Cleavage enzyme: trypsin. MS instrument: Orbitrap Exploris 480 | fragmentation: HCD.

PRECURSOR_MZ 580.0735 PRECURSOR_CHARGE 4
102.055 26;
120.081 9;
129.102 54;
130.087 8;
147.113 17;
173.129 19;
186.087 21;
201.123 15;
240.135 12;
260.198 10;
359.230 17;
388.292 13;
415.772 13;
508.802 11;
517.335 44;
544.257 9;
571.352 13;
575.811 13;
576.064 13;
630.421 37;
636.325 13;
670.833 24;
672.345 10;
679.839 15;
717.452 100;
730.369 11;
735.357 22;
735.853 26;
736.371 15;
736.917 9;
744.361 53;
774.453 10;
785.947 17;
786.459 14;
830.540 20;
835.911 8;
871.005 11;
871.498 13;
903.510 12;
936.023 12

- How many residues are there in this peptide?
  Residues: 20.

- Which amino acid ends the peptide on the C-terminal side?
  K (lysine).

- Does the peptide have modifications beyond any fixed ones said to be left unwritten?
  Negative.

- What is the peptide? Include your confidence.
  * KWNDKVELNSGSELSIEKLK: 90%

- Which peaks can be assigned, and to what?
  y6+ 717.452
y1-H2O+ 129.102
b13++ 744.361
y4+ 517.335
y5+ 630.421
b13-NH3++ 735.853
imm. E 102.055
b12-H2O++ 670.833
b13-H2O++ 735.357
y7+ 830.540
internal-LS-CO 173.129
y6++ 359.230
y1+ 147.113
b12++ 679.839
internal-LS 201.123
parent-NH3++++ M+1 576.064
y7++ 415.772
parent-NH3++++ 575.811
y3+ 388.292
b11++ 636.325
y2+ 260.198
b5+ 672.345
b4+ 544.257
y1-NH3+ 130.087
b15-NH3++ 835.911

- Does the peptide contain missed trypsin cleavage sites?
  n = 3; after K1, K5 and K18.

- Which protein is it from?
  Replication protein A (rpa, Q6LYF9, Methanococcus maripaludis), residues 141 to 160.